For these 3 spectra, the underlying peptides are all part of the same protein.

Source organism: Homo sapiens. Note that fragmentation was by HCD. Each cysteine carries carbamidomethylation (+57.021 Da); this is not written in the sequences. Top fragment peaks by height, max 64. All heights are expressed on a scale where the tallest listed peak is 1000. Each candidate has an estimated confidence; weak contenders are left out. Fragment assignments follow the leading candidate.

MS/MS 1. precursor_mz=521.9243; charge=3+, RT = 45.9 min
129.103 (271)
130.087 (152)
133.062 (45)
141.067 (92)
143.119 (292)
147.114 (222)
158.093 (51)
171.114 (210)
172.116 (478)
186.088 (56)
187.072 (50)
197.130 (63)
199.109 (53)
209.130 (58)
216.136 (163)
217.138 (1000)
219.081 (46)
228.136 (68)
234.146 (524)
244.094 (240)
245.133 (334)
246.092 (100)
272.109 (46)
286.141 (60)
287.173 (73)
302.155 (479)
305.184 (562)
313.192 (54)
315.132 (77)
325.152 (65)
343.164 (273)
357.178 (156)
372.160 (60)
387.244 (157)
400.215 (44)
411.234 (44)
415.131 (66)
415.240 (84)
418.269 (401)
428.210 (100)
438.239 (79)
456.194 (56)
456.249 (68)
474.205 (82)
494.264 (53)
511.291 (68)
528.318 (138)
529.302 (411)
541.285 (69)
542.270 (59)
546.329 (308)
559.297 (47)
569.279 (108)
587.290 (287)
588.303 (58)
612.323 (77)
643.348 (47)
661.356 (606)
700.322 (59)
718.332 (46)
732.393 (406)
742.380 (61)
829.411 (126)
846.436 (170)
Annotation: a2 217.138; y6 661.356; y3 305.184; y2 234.146; b3 302.155; y5-NH3 529.302; y7 732.393; y4 418.269; b2 245.133; y5 546.329; internal LG-CO 143.119; b6 587.290; internal GLGD 343.164; y1-H2O 129.103; internal DQ 244.094; y1 147.114; internal LG 171.114; y8 846.436; y2-H2O 216.136; a4 387.244; internal DQL 357.178; y1-NH3 130.087; y5-H2O 528.318; y8-NH3 829.411; b6-H2O 569.279; internal MN 246.092; b4 415.240; internal ADQ 315.132; y3-H2O 287.173; internal GLG 228.136; internal LGD 286.141; b7-H2O 700.322; internal NA 186.088; internal NA-CO 158.093; internal AD 187.072; a6 559.297; y6-H2O 643.348; b7 718.332
Possible sequences:
- MLGLGDMNADQLASK, 99%

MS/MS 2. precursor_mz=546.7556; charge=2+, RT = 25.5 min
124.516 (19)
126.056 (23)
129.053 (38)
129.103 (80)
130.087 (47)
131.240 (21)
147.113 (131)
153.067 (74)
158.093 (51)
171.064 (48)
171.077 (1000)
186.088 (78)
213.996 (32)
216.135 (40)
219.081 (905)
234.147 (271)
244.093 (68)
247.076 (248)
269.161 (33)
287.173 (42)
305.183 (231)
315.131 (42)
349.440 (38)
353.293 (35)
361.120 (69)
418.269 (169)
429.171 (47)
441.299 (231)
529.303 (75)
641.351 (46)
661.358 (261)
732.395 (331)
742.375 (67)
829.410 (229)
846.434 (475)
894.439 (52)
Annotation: a2 219.081; y8 846.434; y7 732.395; y2 234.147; y6 661.358; b2 247.076; y3 305.183; y8-NH3 829.410; y4 418.269; y1 147.113; y1-H2O 129.103; internal NA 186.088; y5-NH3 529.303; b3 361.120; internal DQ 244.093; internal NA-CO 158.093; y1-NH3 130.087; internal ADQ 315.131; y3-H2O 287.173; y2-H2O 216.135
Possible sequences:
- DMNADQLASK, 99%

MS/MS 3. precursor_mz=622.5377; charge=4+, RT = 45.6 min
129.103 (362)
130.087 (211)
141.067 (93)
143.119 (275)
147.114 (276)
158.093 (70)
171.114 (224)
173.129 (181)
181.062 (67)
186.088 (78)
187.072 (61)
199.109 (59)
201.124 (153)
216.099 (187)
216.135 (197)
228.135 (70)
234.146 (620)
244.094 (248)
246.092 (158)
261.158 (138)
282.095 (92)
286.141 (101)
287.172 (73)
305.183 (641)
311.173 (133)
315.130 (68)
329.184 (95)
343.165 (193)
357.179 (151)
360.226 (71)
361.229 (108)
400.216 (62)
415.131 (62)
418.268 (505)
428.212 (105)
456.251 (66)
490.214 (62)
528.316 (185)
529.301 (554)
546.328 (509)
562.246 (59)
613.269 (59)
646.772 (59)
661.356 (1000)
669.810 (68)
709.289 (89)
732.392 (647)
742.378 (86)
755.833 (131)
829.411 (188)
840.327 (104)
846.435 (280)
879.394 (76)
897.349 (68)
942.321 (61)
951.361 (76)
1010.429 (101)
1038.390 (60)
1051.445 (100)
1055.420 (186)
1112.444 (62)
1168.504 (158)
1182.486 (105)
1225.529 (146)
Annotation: y6 661.356; y7 732.392; y3 305.183; y2 234.146; y5-NH3 529.301; y5 546.328; y4 418.268; y1-H2O 129.103; y8 846.435; y1 147.114; internal LG-CO 143.119; internal DQ 244.094; internal LG 171.114; y1-NH3 130.087; y2-H2O 216.135; internal GLGD 343.165; y8-NH3 829.411; internal SQ 216.099; b8 1055.420; y5-H2O 528.316; internal NM 246.092; b9 1168.504; y4-NH3++ 201.124; internal DQL 357.179; b10 1225.529; internal ISQ-H2O 311.173; internal LGD 286.141; internal ISQ 329.184; internal NA 186.088; y3-H2O 287.172; internal NA-CO 158.093; internal GLG 228.135; internal ADQ 315.130; internal AD 187.072; b8-NH3 1038.390
Possible sequences:
- [Carbamyl]-FISQMCNMLGLGDMNADQLASK, 99%

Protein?
ATPase GET3 (GET3, O43681).

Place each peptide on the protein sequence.
FISQMCNMLGLGDMNADQLASK (200-221), MLGLGDMNADQLASK (207-221), DMNADQLASK (212-221).

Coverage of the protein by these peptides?
22/348 residues (6%).